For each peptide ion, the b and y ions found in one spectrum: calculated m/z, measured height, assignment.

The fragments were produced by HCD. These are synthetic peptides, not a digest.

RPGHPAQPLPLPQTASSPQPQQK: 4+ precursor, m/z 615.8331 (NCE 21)
147.113 24 y1
250.645 46 y4(2+)
275.171 15 y2
308.669 13 b6(2+)
318.847 5 b9(3+)
351.198 13 b10(3+)
363.201 93 y6(2+)
372.699 48 b7(2+)
406.717 28 y7(2+)
448.242 16 b4
450.233 14 y8(2+)
463.930 62 b13(3+)
477.767 105 b9(2+)
485.751 16 y9(2+)
497.612 168 b14(3+)
500.283 94 y4
521.291 33 b15(3+)
526.293 39 b10(2+)
536.275 32 y10(2+)
545.294 7 b5
550.302 31 b16(3+)
579.313 5 b17(3+)
582.835 510 b11(2+)
616.331 999 b6
628.341 8 y5
648.831 96 y12(2+)
654.350 5 b19(3+)
695.391 108 b13(2+)
725.394 256 y6
736.390 6 y21(3+)
744.390 15 b7
745.915 37 b14(2+)
753.899 9 y14(2+)
772.073 12 b22(3+)
781.434 27 b15(2+)
812.426 66 y7
824.950 25 b16(2+)
858.968 5 y16(2+)
868.466 34 b17(2+)
899.458 172 y8
954.527 12 b9
970.495 43 y9
981.021 39 b19(2+)
1071.543 46 y10
1164.664 6 b11

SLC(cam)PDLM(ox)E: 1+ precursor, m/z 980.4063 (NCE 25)
201.123 3 b2
295.096 46 y2
361.154 67 b3
408.180 53 y3
458.207 14 b4
523.207 9 y4
573.234 36 b5
620.260 999 y5
686.318 133 b6
780.290 295 y6
833.353 82 b7
893.374 2 y7

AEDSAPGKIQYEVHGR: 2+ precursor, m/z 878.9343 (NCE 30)
201.087 46 b2
232.140 105 y2
316.114 52 b3
369.199 130 y3
403.146 104 b4
468.268 61 y4
474.183 45 b5
597.310 51 y5
642.346 999 y11(2+)
677.865 105 y12(2+)
721.381 175 y13(2+)
760.374 127 y6
778.894 191 y14(2+)
888.432 194 y7
1001.516 224 y8
1186.633 55 y10
1283.686 677 y11

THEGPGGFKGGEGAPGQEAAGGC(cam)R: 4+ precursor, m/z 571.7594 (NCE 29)
175.119 16 y1
239.114 95 b2
260.618 45 y5(2+)
368.156 64 b3
392.171 59 y3
392.175 59 b8(2+)
425.178 34 b4
449.193 472 y4
501.232 28 y16(3+)
501.725 191 y10(2+)
520.230 489 y5
522.231 56 b5
522.243 56 b17(3+)
550.255 26 y17(3+)
565.257 189 b18(3+)
577.765 21 b12(2+)
591.267 361 y6
606.276 80 b13(2+)
636.274 24 b7
641.794 999 b14(2+)
690.321 37 b15(2+)
718.831 170 b16(2+)
720.309 211 y7
782.861 245 b17(2+)
783.342 262 b8
847.382 141 b18(2+)
848.368 80 y8
882.900 27 b19(2+)
905.389 34 y9
911.437 24 b9
1282.581 37 b14

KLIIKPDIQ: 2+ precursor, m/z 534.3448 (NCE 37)
147.076 480 y1
242.186 472 b2
260.160 184 y2
355.270 298 b3
404.768 95 b7(2+)
468.354 260 b4
472.240 999 y4
596.449 82 b5
600.335 443 y5
713.419 205 y6
808.529 161 b7
826.503 357 y7
921.613 35 b8
939.587 152 y8

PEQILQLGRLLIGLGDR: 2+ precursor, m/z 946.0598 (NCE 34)
175.119 999 y1
227.103 145 b2
347.167 63 y3
355.161 523 b3
468.245 227 b4
517.273 116 y5
574.843 62 b10(2+)
581.329 56 b5
591.870 52 y11(2+)
630.357 115 y6
631.385 57 b11(2+)
655.899 52 y12(2+)
709.388 64 b6
712.441 76 y13(2+)
743.441 80 y7
822.472 47 b7
833.012 581 y15(2+)
856.525 101 y8
1035.595 65 b9
1261.763 96 b11
1374.847 155 b12
1431.868 45 b13
1717.001 624 b16

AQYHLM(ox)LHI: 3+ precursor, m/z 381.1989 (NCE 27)
132.102 187 y1
200.103 350 b2
269.161 726 y2
321.686 29 y5(2+)
382.245 228 y3
390.215 999 y6(2+)
471.747 689 y7(2+)
500.225 28 b4
529.280 322 y4
535.776 46 y8(2+)
613.309 28 b5
642.364 789 y5
760.345 36 b6
779.423 208 y6
873.429 34 b7

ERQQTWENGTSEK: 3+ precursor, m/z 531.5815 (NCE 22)
147.113 164 y1
318.153 106 y6(2+)
322.162 172 b5(2+)
382.675 94 y7(2+)
415.201 204 b6(2+)
464.235 164 y4
475.714 144 y8(2+)
479.723 265 b7(2+)
521.257 370 y5
526.238 999 y9(2+)
542.268 195 b4
635.299 933 y6
643.316 512 b5
764.342 745 y7
829.395 339 b6
950.421 293 y8

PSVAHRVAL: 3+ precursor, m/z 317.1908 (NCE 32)
132.102 213 y1
185.092 207 b2
203.139 73 y2
246.632 39 b5(2+)
284.160 68 b3
298.187 233 y5(2+)
324.682 236 b6(2+)
333.706 150 y6(2+)
355.198 50 b4
374.217 33 b7(2+)
383.240 13 y7(2+)
426.756 27 y8(2+)
458.309 320 y4
492.257 22 b5
595.367 407 y5
648.358 16 b6
666.405 999 y6
765.473 21 y7

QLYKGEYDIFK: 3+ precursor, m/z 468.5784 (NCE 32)
147.113 757 y1
242.150 91 b2
294.181 999 y2
343.181 36 y5(2+)
407.265 387 y3
500.261 320 y8(2+)
522.292 534 y4
581.793 215 y9(2+)
629.311 25 b10(2+)
638.335 41 y10(2+)
685.356 433 y5
814.398 72 y6
871.420 699 y7
997.463 24 b8
999.515 94 y8

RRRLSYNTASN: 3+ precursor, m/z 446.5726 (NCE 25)
133.061 511 y1
220.093 437 y2
473.770 92 b7(2+)
524.294 72 b8(2+)
559.812 999 b9(2+)
603.329 216 b10(2+)

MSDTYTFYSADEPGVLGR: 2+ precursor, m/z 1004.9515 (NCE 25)
175.119 44 y1
219.080 30 b2
232.140 197 y2
334.107 48 b3
345.224 256 y3
435.154 139 b4
501.314 22 y5
598.218 104 b5
598.367 647 y6
699.265 102 b6
727.410 236 y7
842.437 309 y8
846.334 156 b7
913.474 398 y9
1000.506 999 y10
1009.397 100 b8
1096.429 34 b9
1163.569 950 y11
1310.638 612 y12
1411.685 545 y13
1574.749 153 y14

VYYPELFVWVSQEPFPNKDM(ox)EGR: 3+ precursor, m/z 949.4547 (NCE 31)
175.119 159 y1
232.140 112 y2
263.139 999 b2
481.722 131 y8(2+)
775.849 267 y13(2+)
825.383 168 y14(2+)
918.423 706 y15(2+)
962.436 219 y8
967.957 333 y16(2+)
1041.491 352 y17(2+)
1098.033 213 y18(2+)
1206.557 538 y10
1211.081 651 y20(2+)
1292.612 190 y21(2+)
1550.690 163 y13